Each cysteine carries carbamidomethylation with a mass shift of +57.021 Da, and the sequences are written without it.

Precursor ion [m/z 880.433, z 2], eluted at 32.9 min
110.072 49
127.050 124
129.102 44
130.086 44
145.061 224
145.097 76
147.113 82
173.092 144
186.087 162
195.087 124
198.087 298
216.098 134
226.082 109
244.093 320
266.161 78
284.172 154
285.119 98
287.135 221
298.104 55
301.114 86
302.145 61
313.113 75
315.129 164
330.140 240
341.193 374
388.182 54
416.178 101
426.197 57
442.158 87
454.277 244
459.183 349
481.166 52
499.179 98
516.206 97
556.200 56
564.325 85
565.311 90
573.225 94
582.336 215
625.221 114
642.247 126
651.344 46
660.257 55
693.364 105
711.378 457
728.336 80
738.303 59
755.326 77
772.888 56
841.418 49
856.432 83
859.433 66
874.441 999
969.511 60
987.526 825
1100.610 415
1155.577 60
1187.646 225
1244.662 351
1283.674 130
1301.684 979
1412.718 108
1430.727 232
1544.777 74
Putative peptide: [+43.0058]-TANEGGSLLYEQLGHK
Est. probability: 0.80
Competing matches: anything else (0.20)
Annotation: 110.072 (H immonium), 129.102 (y1-18), 130.086 (y1-17), 145.061 (b1), 147.113 (y1), 186.087 (int AN), 195.087 (int GH), 198.087 (b2-18), 216.098 (b2), 226.082 (int NE-18), 244.093 (int NE), 266.161 (y2-18), 284.172 (y2), 301.114 (int NEG), 302.145 (a3), 313.113 (b3-17), 315.129 (int ANE), 330.140 (b3), 341.193 (y3), 442.158 (b4-17), 454.277 (y4), 459.183 (b4), 499.179 (b5-17), 516.206 (b5), 556.200 (b6-17), 565.311 (y5-17), 573.225 (b6), 582.336 (y5), 642.247 (b7-18), 651.344 (y12^2), 660.257 (b7), 693.364 (y6-18), 711.378 (y6), 755.326 (b8-18), 772.888 (y14^2), 856.432 (y7-18), 874.441 (y7), 969.511 (y8-18), 987.526 (y8), 1100.610 (y9), 1187.646 (y10), 1244.662 (y11), 1283.674 (y12-18), 1301.684 (y12), 1412.718 (y13-18), 1430.727 (y13), 1544.777 (y14)

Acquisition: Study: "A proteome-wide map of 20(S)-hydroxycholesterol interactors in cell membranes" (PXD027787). In terms of species, the sample is from Mus musculus. Sample conditions: strain: NIH3T3; material: cell lysate; extract: biotinylated 20(S)-hydroxycholesterol probe pulldown. Digested with trypsin. These are HCD spectra.